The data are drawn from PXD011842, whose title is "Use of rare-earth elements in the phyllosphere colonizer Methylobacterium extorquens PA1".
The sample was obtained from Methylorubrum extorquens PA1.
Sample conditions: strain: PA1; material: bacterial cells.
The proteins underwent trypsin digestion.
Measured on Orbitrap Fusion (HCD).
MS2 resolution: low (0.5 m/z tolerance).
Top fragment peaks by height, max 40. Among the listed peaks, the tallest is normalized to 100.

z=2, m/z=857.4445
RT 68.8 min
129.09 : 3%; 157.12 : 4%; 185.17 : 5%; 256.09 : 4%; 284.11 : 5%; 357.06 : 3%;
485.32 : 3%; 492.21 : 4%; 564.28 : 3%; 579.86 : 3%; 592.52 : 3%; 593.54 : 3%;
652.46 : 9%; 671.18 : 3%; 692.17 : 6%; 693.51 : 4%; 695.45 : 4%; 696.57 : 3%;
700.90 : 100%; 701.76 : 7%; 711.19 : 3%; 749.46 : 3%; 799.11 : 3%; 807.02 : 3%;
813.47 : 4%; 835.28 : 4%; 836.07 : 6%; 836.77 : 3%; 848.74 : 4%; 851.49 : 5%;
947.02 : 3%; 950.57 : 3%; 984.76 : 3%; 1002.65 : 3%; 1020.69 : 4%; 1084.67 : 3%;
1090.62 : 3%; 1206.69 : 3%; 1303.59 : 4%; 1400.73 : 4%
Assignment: AIEPPGETVANAELFR
Estimated confidence: highly likely, 90%
Alternative assignments: none
Molecular formula: C76H120N20O25; Calculated monoisotopic mass: 1712.8733 Da; Mass error: +0.6 ppm; Explained intensity: 55%; Bond coverage: 7 of 15; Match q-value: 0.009; Organism: Methylorubrum extorquens; Residues the ladder does not order: A1-I2, G6-E7, T8-A10, N11-A12, E13-R16
Fragment annotation: b2 at 185.17, y4 at 564.28, y12(2+) at 652.46, y13(2+) at 700.90, y6 at 749.46, y9-H2O at 1002.65, y9 at 1020.69, y11 at 1206.69, y12 at 1303.59, y13 at 1400.73